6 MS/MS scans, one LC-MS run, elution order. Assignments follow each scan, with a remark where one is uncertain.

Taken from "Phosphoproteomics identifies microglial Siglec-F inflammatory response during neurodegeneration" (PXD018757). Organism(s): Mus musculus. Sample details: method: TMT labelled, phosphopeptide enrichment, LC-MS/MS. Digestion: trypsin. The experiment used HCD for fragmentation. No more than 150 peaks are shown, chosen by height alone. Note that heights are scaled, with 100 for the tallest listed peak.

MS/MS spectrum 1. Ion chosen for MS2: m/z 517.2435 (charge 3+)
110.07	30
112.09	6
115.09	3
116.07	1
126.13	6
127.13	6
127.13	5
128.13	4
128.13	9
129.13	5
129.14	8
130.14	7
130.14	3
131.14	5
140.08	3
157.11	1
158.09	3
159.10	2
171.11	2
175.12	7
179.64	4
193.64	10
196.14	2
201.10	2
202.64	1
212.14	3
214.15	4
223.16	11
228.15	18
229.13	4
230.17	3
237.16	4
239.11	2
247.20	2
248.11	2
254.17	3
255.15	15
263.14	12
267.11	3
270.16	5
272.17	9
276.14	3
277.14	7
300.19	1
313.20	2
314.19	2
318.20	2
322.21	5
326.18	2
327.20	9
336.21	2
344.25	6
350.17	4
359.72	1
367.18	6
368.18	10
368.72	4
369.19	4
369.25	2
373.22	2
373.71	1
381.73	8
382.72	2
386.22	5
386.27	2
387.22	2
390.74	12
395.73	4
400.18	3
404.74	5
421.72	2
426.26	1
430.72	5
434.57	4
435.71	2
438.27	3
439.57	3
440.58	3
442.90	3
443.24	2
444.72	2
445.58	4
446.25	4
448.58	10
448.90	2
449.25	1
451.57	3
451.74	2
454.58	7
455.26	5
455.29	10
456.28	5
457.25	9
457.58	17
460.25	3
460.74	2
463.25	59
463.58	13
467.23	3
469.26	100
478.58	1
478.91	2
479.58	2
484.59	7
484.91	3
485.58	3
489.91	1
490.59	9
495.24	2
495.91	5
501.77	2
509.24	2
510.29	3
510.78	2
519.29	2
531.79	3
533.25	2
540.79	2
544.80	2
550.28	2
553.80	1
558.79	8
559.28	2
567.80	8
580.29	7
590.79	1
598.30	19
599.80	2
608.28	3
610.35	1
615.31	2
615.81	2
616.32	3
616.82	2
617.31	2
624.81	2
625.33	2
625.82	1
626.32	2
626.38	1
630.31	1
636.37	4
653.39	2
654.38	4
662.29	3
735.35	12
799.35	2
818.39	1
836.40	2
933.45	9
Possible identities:
#1 [TMT6plex]-RS[Phospho]PTHEM[Oxidation]NPR (confidence 90%)
#2 [TMT6plex]-RSPT[Phospho]HEM[Oxidation]NPR (confidence 10%)
Too few site-determining ions to place the modification firmly.
Fragment ions (first sequence): y1 +R at 175.12 | y2 +P at 272.17 | y3 +N at 386.22 | y4 +M[Oxidation] at 533.25 | y5 +E at 662.29 | y6 +H at 799.35 | y6(2+) at 400.18 | b1 +[TMT6plex]-R at 386.27 | b1(2+) at 193.64 | b2(2+) +S[Phospho] at 277.14 | b5(2+) +PTH at 444.72 | b6(2+) +E at 509.24 | y1-18 at 157.11 | y1-17 at 158.09 | y2-17 at 255.15 | y4-64 at 469.26 | y5-64 at 598.30 | y6-64 at 735.35 | y6-64(2+) at 368.18 | y7-64 at 836.40 | y8-64 at 933.45 | b2-98 at 455.29 | b2-98(2+) at 228.15 | b4-98 at 653.39 | b4-98(2+) at 327.20 | b4-18(2+) at 367.18 | b5-98(2+) at 395.73 | b5-18(2+) at 435.71 | b6-98(2+) at 460.25 | b8-98(2+) at 590.79 | parent-98(3+) at 484.59 | parent-64(3+) at 495.91 | H immonium at 110.07 | R-17 immonium at 112.09 | intact tag at 230.17 | reporter ion at 126.13 | reporter ion at 127.13 | reporter ion at 127.13 | reporter ion at 128.13 | reporter ion at 128.13 | reporter ion at 129.13 | reporter ion at 129.14 | reporter ion at 130.14 | reporter ion at 130.14 | reporter ion at 131.14 | y3 iso1 at 387.22

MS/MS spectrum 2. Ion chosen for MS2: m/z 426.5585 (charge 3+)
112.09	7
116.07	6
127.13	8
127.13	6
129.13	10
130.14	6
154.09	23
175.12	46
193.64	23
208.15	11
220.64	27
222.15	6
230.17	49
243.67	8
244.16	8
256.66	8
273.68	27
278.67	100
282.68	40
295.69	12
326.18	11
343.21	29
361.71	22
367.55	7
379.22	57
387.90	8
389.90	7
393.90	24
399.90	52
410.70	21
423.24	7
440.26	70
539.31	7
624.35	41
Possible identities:
#1 [TMT6plex]-RTS[Phospho]PSPPAR (confidence 95%)
Fragment ions: y1 +R at 175.12 | y3 +PA at 343.21 | y4 +P at 440.26 | y4(2+) at 220.64 | y6 +PS at 624.35 | b1(2+) +[TMT6plex]-R at 193.64 | b2(2+) +T at 244.16 | y3-17 at 326.18 | y4-17 at 423.24 | b3-98(2+) at 278.67 | b5-18(2+) at 410.70 | parent-98(3+) at 393.90 | R-17 immonium at 112.09 | reporter ion at 127.13 | reporter ion at 127.13 | reporter ion at 129.13 | reporter ion at 130.14

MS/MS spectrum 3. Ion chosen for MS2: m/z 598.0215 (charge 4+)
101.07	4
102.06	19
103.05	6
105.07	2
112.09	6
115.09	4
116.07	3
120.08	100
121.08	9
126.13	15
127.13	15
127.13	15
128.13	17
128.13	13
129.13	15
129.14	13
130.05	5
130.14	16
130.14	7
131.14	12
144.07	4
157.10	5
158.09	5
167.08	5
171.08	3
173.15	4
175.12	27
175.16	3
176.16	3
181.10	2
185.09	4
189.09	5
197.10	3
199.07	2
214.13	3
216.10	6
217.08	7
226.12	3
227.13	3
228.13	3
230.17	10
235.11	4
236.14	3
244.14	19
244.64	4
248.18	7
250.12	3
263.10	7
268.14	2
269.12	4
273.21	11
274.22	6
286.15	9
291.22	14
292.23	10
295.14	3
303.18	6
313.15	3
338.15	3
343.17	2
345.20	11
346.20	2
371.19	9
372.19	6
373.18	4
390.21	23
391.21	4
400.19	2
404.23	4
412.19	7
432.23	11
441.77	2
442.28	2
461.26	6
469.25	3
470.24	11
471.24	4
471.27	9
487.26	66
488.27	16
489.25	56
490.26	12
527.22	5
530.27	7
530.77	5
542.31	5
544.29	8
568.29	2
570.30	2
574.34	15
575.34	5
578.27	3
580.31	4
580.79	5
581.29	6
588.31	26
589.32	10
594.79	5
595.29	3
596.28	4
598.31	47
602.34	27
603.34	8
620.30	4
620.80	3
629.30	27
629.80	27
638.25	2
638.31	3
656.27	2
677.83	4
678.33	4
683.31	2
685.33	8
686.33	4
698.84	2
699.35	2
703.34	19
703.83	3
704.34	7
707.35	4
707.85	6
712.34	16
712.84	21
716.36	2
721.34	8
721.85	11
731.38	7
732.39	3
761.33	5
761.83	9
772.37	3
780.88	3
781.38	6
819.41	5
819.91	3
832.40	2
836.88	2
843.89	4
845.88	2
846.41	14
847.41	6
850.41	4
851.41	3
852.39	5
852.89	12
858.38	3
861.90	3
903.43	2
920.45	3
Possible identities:
#1 [TMT6plex]-DSGLEDGRES[Phospho]PSFDTPSQR (confidence 95%)
Fragment ions: y1 +R at 175.12 | y2 +Q at 303.18 | y3 +S at 390.21 | y4 +P at 487.26 | y4(2+) at 244.14 | y5 +T at 588.31 | y6 +D at 703.34 | y7 +F at 850.41 | b1 +[TMT6plex]-D at 345.20 | b2 +S at 432.23 | b3 +G at 489.25 | b4 +L at 602.34 | b5 +E at 731.38 | b6 +D at 846.41 | b7 +G at 903.43 | b8(2+) +R at 530.27 | b9(2+) +E at 594.79 | y1-17 at 158.09 | y2-17 at 286.15 | y3-17 at 373.18 | y4-18 at 469.25 | y4-17 at 470.24 | y5-18 at 570.30 | y6-18 at 685.33 | y6-18(2+) at 343.17 | y7-18 at 832.40 | b10-98(2+) at 629.30 | b11-98(2+) at 677.83 | b12-98(2+) at 721.34 | b12-18(2+) at 761.33 | b14-98(2+) at 852.39 | a2 at 404.23 | a3 at 461.26 | a4 at 574.34 | int. PS-28 at 157.10 | int. PS-18 at 167.08 | int. PS at 185.09 | int. DT-28 at 189.09 | int. DT-18 at 199.07 | int. GR at 214.13 | int. SQ at 216.10 | int. DT at 217.08 | int. SF at 235.11 | int. FD at 263.10 | int. PSQ-18 at 295.14 | int. PSQ at 313.15 | Q immonium at 101.07 | E immonium at 102.06 | R-17 immonium at 112.09 | F immonium at 120.08 | intact tag at 230.17 | reporter ion at 126.13 | reporter ion at 127.13 | reporter ion at 127.13 | reporter ion at 128.13 | reporter ion at 128.13 | reporter ion at 129.13 | reporter ion at 129.14 | reporter ion at 130.14 | reporter ion at 130.14 | reporter ion at 131.14 | F immonium iso1 at 121.08 | y4(2+) iso1 at 244.64 | b1 iso1 at 346.20 | y3 iso1 at 391.21 | y4-17 iso1 at 471.24 | y4 iso1 at 488.27 | b3 iso1 at 490.26 | b8(2+) iso1 at 530.77 | a4 iso1 at 575.34 | y5 iso1 at 589.32 | b9(2+) iso1 at 595.29 | b4 iso1 at 603.34 | b10-98(2+) iso1 at 629.80 | b11-98(2+) iso1 at 678.33 | y6-18 iso1 at 686.33 | y6 iso1 at 704.34 | b12-98(2+) iso1 at 721.85 | b5 iso1 at 732.39 | b12-18(2+) iso1 at 761.83 | b6 iso1 at 847.41 | y7 iso1 at 851.41

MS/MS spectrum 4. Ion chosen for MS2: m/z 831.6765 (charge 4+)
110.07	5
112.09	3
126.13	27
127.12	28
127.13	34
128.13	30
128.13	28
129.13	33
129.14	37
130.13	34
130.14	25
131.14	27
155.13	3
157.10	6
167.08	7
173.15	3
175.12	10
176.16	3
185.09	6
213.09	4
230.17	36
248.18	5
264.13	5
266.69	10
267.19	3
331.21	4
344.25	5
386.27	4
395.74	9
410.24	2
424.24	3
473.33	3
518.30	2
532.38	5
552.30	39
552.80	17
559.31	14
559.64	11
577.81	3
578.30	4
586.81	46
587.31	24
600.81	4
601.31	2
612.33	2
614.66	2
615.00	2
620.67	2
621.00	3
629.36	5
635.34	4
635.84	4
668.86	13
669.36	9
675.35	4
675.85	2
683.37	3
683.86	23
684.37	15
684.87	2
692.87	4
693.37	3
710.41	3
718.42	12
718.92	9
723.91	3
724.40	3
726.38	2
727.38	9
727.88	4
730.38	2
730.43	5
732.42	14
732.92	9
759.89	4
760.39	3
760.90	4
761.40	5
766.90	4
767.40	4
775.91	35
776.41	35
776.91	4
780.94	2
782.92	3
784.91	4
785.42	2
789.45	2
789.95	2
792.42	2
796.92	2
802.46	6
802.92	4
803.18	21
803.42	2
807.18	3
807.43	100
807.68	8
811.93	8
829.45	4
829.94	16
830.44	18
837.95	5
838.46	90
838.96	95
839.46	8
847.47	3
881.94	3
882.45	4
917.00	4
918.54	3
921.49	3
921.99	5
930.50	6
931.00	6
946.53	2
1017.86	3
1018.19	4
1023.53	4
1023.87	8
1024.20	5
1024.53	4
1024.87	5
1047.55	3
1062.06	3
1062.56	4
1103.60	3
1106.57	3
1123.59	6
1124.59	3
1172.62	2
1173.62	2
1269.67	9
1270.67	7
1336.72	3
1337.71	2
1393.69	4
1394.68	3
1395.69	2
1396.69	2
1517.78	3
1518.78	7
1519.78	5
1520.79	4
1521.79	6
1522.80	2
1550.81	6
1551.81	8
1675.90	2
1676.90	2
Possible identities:
#1 [TMT6plex]-RNEAFVC[Carbamidomethyl]K[TMT6plex]PDPSPPS[Phospho]PSEEEK[TMT6plex]R (confidence 99%)
Fragment ions: y1 +R at 175.12 | y2 +K[TMT6plex] at 532.38 | y2(2+) at 266.69 | y3(2+) +E at 331.21 | y4(2+) +E at 395.74 | y7 +PSE at 1103.60 | y7(2+) at 552.30 | b1 +[TMT6plex]-R at 386.27 | b3 +NE at 629.36 | b5 +AF at 847.47 | b5(2+) at 424.24 | b6 +V at 946.53 | b7 +C[Carbamidomethyl] at 1106.57 | b8(2+) +K[TMT6plex] at 732.42 | b9(2+) +P at 780.94 | b10 +D at 1675.90 | b10(2+) at 838.46 | b10(3+) at 559.31 | b12(2+) +PS at 930.50 | b12(3+) at 620.67 | y8-98 at 1172.62 | y8-98(2+) at 586.81 | y9-98 at 1269.67 | y9-98(2+) at 635.34 | y10-98(2+) at 683.86 | y11-98(2+) at 727.38 | y12-98 at 1550.81 | y12-98(2+) at 775.91 | y14-98(2+) at 881.94 | b3-17 at 612.33 | b4-17 at 683.37 | b5-18 at 829.45 | b8-17(2+) at 723.91 | b10-17(2+) at 829.94 | b12-18(2+) at 921.49 | b12-17(2+) at 921.99 | b15-98(2+) at 1062.06 | a6 at 918.54 | parent-98(4+) at 807.18 | int. PS-28 at 157.10 | int. PS-18 at 167.08 | int. PS at 185.09 | int. PD at 213.09 | int. C[Carbamidomethyl]K[TMT6plex] at 518.30 | int. C[Carbamidomethyl]K[TMT6plex]PD at 730.38 | R-17 immonium at 112.09 | intact tag at 230.17 | reporter ion at 126.13 | reporter ion at 127.12 | reporter ion at 127.13 | reporter ion at 128.13 | reporter ion at 128.13 | reporter ion at 129.13 | reporter ion at 129.14 | reporter ion at 130.13 | reporter ion at 130.14 | reporter ion at 131.14 | y2(2+) iso1 at 267.19 | y7(2+) iso1 at 552.80 | b10(3+) iso1 at 559.64 | y8-98(2+) iso1 at 587.31 | b12(3+) iso1 at 621.00 | y9-98(2+) iso1 at 635.84 | y10-98(2+) iso1 at 684.37 | y10-98(2+) iso2 at 684.87 | b8-17(2+) iso1 at 724.40 | y11-98(2+) iso1 at 727.88 | b8(2+) iso1 at 732.92 | y12-98(2+) iso1 at 776.41 | y12-98(2+) iso2 at 776.91 | b10-17(2+) iso1 at 830.44 | b10(2+) iso1 at 838.96 | b10(2+) iso2 at 839.46 | y14-98(2+) iso1 at 882.45 | b12(2+) iso1 at 931.00 | b15-98(2+) iso1 at 1062.56 | y8-98 iso1 at 1173.62 | y9-98 iso1 at 1270.67 | y12-98 iso1 at 1551.81 | b10 iso1 at 1676.90

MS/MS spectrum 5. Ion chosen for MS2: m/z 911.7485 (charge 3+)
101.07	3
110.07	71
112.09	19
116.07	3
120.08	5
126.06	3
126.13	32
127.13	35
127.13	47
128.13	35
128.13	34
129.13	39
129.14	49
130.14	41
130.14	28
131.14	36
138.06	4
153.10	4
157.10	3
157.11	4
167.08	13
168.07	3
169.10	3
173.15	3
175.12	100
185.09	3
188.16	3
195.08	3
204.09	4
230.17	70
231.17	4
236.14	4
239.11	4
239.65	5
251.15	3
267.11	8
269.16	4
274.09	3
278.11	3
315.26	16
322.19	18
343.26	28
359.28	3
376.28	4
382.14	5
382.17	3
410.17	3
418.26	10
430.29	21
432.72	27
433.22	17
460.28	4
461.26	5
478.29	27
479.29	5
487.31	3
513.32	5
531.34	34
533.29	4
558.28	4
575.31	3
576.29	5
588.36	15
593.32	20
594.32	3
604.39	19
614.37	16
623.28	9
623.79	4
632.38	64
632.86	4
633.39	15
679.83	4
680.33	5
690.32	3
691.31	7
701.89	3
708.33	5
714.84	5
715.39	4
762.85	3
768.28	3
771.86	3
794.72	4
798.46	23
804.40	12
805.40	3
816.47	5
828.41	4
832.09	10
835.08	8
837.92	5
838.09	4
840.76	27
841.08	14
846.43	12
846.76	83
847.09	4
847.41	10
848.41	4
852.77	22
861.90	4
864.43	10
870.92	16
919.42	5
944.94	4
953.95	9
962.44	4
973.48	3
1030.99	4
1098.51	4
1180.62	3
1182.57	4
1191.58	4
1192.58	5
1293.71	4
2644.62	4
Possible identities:
#1 [TMT6plex]-LSTTPSPT[Phospho]NS[Phospho]LHEDGVDDFRR (confidence 70%)
#2 [TMT6plex]-LSTTPS[Phospho]PTNS[Phospho]LHEDGVDDFRR (confidence 15%)
#3 [TMT6plex]-LSTTPS[Phospho]PT[Phospho]NSLHEDGVDDFRR (confidence 10%)
Too few site-determining ions to place the modification firmly.
Fragment ions (first sequence): y1 +R at 175.12 | y3 +FR at 478.29 | y3(2+) at 239.65 | y4 +D at 593.32 | y7 +GVD at 864.43 | y7(2+) at 432.72 | y10(2+) +HED at 623.28 | y11(2+) +L at 679.83 | b1 +[TMT6plex]-L at 343.26 | b2 +S at 430.29 | b3 +T at 531.34 | b4 +T at 632.38 | b6 +PS at 816.47 | y1-18 at 157.11 | y3-18 at 460.28 | y3-17 at 461.26 | y4-18 at 575.31 | y4-17 at 576.29 | y5-17 at 691.31 | y7-18 at 846.43 | y7-17 at 847.41 | y8-17 at 962.44 | b3-18 at 513.32 | b4-18 at 614.37 | b6-18 at 798.46 | a1 at 315.26 | a4 at 604.39 | int. GV at 157.10 | int. PS-18 at 167.08 | int. PS at 185.09 | int. HE-28 at 239.11 | int. LH at 251.15 | int. HE at 267.11 | int. HED at 382.14 | H immonium at 110.07 | R-17 immonium at 112.09 | F immonium at 120.08 | intact tag at 230.17 | reporter ion at 126.13 | reporter ion at 127.13 | reporter ion at 127.13 | reporter ion at 128.13 | reporter ion at 128.13 | reporter ion at 129.13 | reporter ion at 129.14 | reporter ion at 130.14 | reporter ion at 130.14 | reporter ion at 131.14 | intact tag iso1 at 231.17 | y7(2+) iso1 at 433.22 | y3 iso1 at 479.29 | y4 iso1 at 594.32 | y10(2+) iso1 at 623.79 | b4 iso1 at 633.39 | y11(2+) iso1 at 680.33 | y7-17 iso1 at 848.41

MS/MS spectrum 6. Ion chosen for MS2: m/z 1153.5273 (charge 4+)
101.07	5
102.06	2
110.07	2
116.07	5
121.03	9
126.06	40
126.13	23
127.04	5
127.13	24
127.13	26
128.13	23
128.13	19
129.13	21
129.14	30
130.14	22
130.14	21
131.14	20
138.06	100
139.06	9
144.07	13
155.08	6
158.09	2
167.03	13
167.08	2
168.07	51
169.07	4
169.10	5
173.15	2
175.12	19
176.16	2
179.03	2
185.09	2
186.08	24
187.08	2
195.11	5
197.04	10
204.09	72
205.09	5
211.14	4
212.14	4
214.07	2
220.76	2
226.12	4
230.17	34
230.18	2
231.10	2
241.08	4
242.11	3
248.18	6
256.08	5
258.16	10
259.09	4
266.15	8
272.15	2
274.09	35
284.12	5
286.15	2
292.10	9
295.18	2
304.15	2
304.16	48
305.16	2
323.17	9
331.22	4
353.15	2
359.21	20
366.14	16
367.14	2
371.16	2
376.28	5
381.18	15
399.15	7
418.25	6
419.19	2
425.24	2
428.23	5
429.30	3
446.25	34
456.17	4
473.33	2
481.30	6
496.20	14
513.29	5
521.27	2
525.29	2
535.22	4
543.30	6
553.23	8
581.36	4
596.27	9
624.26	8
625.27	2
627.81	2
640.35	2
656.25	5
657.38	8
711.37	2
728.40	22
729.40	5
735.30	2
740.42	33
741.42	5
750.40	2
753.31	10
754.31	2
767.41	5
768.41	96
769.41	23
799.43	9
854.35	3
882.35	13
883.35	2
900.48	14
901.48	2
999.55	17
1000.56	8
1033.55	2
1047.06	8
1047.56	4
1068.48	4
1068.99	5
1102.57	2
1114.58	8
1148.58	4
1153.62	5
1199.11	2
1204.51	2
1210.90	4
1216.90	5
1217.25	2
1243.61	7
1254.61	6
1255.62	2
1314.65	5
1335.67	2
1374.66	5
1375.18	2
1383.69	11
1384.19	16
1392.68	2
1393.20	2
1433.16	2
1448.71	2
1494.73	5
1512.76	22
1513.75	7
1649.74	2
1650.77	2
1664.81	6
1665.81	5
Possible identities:
#1 [TMT6plex]-ESPPQPPADDGAEEPGS[Phospho]ETSDAK[TMT6plex]ST[Phospho]PTAEDVTAPLVDER (confidence 15%)
#2 [TMT6plex]-ESPPQPPADDGAEEPGSETS[Phospho]DAK[TMT6plex]ST[Phospho]PTAEDVTAPLVDER (confidence 15%)
#3 [TMT6plex]-ESPPQPPADDGAEEPGSETSDAK[TMT6plex]S[Phospho]T[Phospho]PTAEDVTAPLVDER (confidence 15%)
#4 [TMT6plex]-ESPPQPPADDGAEEPGSET[Phospho]SDAK[TMT6plex]ST[Phospho]PTAEDVTAPLVDER (confidence 10%)
Too few site-determining ions to place the modification firmly.
Fragment ions (first sequence): y1 +R at 175.12 | y2 +E at 304.16 | y3 +D at 419.19 | y6 +PLV at 728.40 | y7 +A at 799.43 | y8 +T at 900.48 | y9 +V at 999.55 | y10 +D at 1114.58 | y11 +E at 1243.61 | y12 +A at 1314.65 | y14 +PT at 1512.76 | b1 +[TMT6plex]-E at 359.21 | b2 +S at 446.25 | b3 +P at 543.30 | b4 +P at 640.35 | b5 +Q at 768.41 | b8 +PPA at 1033.55 | b9 +D at 1148.58 | b14 at 1649.74 | y1-17 at 158.09 | y2-18 at 286.15 | y6-17 at 711.37 | b2-18 at 428.23 | b3-18 at 525.29 | b5-18 at 750.40 | a1 at 331.22 | a2 at 418.25 | a5 at 740.42 | int. PPA at 266.15 | int. PAD at 284.12 | int. PPQ at 323.17 | int. PPAD at 381.18 | int. PADD at 399.15 | int. PLVD at 425.24 | int. PADDG at 456.17 | int. PPADD at 496.20 | int. PPADDG at 553.23 | Q immonium at 101.07 | E immonium at 102.06 | intact tag at 230.17 | reporter ion at 126.13 | reporter ion at 127.13 | reporter ion at 127.13 | reporter ion at 128.13 | reporter ion at 128.13 | reporter ion at 129.13 | reporter ion at 129.14 | reporter ion at 130.14 | reporter ion at 130.14 | reporter ion at 131.14 | y2 iso1 at 305.16 | y6 iso1 at 729.40 | a5 iso1 at 741.42 | b5 iso1 at 769.41 | y8 iso1 at 901.48 | y9 iso1 at 1000.56 | y14 iso1 at 1513.75